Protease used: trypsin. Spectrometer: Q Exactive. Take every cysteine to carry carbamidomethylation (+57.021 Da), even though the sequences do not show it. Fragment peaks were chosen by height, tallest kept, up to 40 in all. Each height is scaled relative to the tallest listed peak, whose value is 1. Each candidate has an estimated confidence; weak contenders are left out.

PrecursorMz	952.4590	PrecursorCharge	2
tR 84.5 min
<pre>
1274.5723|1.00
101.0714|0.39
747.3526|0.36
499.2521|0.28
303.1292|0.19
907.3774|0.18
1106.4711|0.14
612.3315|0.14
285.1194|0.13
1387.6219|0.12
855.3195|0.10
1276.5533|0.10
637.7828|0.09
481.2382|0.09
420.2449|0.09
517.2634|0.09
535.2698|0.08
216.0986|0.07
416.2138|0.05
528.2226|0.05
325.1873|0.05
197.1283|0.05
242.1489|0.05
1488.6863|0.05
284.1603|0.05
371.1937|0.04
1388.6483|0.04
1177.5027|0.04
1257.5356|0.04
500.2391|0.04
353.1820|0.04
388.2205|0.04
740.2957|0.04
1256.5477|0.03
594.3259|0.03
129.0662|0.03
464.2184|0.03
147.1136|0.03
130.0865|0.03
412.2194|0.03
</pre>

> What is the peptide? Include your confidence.
SSQLTLPAAQCPDDSSVK (very high, 99%)

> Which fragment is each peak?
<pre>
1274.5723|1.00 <y(12)>
101.0714|0.39 <immonium Q>
747.3526|0.36 <y(7)>
499.2521|0.28 <b(5)-H2O>
303.1292|0.19 <b(3)>
907.3774|0.18 <y(8)>
1106.4711|0.14 <y(10)>
612.3315|0.14 <b(6)-H2O>
285.1194|0.13 <b(3)-H2O>
1387.6219|0.12 <?>
855.3195|0.10 <?>
1276.5533|0.10 <?>
637.7828|0.09 <y(12)^2>
481.2382|0.09 <?>
420.2449|0.09 <y(4)>
517.2634|0.09 <b(5)>
535.2698|0.08 <y(5)>
216.0986|0.07 <internal SQ>
416.2138|0.05 <b(4)>
528.2226|0.05 <internal PAAQC>
325.1873|0.05 <?>
197.1283|0.05 <?>
242.1489|0.05 <internal QL>
1488.6863|0.05 <y(14)>
284.1603|0.05 <?>
371.1937|0.04 <?>
1388.6483|0.04 <?>
1177.5027|0.04 <y(11)>
1257.5356|0.04 <y(12)-NH3>
500.2391|0.04 <b(5)-NH3>
353.1820|0.04 <?>
388.2205|0.04 <a(4)>
740.2957|0.04 <?>
1256.5477|0.03 <y(12)-H2O>
594.3259|0.03 <?>
129.0662|0.03 <?>
464.2184|0.03 <?>
147.1136|0.03 <y(1)>
130.0865|0.03 <y(1)-NH3>
412.2194|0.03 <?>
</pre>